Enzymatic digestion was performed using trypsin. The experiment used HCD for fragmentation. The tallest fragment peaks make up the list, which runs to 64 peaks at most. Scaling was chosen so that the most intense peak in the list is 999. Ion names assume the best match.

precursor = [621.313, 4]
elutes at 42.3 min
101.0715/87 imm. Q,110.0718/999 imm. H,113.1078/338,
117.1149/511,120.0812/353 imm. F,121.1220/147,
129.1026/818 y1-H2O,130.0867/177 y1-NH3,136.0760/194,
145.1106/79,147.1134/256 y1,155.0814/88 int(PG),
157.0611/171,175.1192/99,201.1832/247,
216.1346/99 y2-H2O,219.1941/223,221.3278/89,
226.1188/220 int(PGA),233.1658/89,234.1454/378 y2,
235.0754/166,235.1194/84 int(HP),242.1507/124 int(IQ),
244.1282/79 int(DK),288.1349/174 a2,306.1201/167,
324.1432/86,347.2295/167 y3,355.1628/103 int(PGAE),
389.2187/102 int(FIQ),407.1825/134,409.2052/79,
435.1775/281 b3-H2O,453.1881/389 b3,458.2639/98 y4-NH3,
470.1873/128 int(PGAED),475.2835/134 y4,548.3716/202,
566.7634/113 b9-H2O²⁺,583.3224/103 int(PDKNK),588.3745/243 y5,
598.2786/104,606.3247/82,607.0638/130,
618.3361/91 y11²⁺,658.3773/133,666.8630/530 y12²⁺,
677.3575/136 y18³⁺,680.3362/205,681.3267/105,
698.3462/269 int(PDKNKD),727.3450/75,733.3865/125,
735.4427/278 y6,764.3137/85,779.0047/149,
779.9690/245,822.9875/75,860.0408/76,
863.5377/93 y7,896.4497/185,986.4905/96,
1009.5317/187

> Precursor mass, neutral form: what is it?
First m/z − 1.00728, then × 4: 2481.223 Da.

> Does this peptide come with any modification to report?
No, none to report.

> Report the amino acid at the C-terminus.
Residue: lysine (K).

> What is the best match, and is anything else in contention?
1) EWHPDKNKDPGAEDKFIQISK 99%

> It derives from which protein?
DnaJ homolog subfamily C member 16 (DNAJC16, Q9Y2G8), residues 55 to 75.

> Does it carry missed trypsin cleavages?
Cleavage was missed after K6, K8 and K15, for a total of 3.

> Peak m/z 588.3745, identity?
That's y5 at m/z 588.3745, in other words the last 5 residues (IQISK), charge 1+.

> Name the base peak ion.
m/z 110.0718 represents imm. H, namely the immonium ion of histidine.